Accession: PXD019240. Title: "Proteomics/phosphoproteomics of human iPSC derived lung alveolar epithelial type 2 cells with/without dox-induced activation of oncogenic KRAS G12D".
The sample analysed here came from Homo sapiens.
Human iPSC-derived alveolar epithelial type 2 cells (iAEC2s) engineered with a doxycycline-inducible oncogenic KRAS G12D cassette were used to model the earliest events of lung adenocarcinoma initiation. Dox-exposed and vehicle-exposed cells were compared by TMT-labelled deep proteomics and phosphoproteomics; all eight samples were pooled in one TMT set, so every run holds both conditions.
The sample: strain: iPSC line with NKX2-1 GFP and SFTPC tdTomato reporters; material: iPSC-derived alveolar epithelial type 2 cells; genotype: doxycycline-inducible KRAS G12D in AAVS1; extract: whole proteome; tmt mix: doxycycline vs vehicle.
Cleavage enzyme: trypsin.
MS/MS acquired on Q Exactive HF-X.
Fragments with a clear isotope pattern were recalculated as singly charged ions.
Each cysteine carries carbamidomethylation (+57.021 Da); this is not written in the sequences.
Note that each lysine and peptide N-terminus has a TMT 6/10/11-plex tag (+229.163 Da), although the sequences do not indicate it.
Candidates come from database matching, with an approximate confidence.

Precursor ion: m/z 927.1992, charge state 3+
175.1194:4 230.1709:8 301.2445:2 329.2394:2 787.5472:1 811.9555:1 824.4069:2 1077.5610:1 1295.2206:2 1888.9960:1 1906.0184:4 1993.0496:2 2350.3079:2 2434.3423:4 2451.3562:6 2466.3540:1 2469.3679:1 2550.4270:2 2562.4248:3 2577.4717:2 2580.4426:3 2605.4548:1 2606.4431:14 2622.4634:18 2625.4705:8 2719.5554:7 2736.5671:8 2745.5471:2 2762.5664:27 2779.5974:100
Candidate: VTKSPGETSKPRPFAGGGYR 90%
Chemical formula: C116[13C]12H206N31[15N]3O34
Monoisotopic mass: 2778.5749 Da
Mass error: +0.3 ppm
Explained intensity: 60%
Bond coverage: 8 of 19
Protein: NSFL1 cofactor p47 (NSFL1C, Q9UNZ2)
Location: 137-156
Taxon: Homo sapiens
Observed mass: 2778.576 Da
Residues the ladder does not order: P5-E7, T8-K10, P11-R12, P13-Y19
Ions assigned: 175.12 -> y1 | 824.41 -> y8 | 1077.56 -> y10 | 811.96 -> y13++ | 1906.02 -> y16 | 1993.05 -> y17 | 2350.31 -> y18 | 2451.36 -> y19 | 329.24 -> b1 | 787.55 -> b3 | 2605.45 -> b19 | 1889.00 -> y16-NH3 | 2434.34 -> y19-NH3 | 301.24 -> a1 | 2577.47 -> a19 | 2779.60 -> p | 230.17 -> tag ion